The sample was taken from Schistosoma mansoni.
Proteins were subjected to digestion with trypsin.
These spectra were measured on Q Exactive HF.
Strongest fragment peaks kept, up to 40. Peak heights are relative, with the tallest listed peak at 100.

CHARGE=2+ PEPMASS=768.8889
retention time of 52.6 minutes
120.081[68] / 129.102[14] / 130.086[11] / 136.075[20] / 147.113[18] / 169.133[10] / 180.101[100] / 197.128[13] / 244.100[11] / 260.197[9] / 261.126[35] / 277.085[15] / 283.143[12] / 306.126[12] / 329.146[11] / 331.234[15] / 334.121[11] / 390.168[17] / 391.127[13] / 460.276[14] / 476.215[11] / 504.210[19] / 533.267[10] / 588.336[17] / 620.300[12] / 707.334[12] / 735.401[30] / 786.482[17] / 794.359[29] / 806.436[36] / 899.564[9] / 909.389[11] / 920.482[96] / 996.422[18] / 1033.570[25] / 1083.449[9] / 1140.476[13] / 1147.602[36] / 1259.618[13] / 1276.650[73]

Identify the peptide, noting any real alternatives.
IM[+15.9949]ENINAFQEAIK
How sure: 0.99

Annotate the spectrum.
147.113 = y1; 260.197 = y2; 331.234 = y3; 460.276 = y4; 588.336 = y5; 735.401 = y6; 806.436 = y7; 920.482 = y8; 1033.570 = y9; 1147.602 = y10; 1276.650 = y11; 261.126 = b2; 390.168 = b3; 504.210 = b4; 129.102 = y1-18; 130.086 = y1-17; 1259.618 = y11-17; 197.128 = b2-64; 476.215 = a4; 277.085 = internal-M[+15.9949]E; 329.146 = internal-QEA; 391.127 = internal-M[+15.9949]EN; 120.081 = Imm-F
Likely also present: M[+15.9949]WNSFTSM[+15.9949]FGSSDSSSGTNNK, 3+, precursor 768.64. Ions: 334.121 = b2; 533.267 = y5; 620.300 = y6; 707.334 = y7; 794.359 = y8; 909.389 = y9; 996.422 = y10; 1083.449 = y11; 1140.476 = y12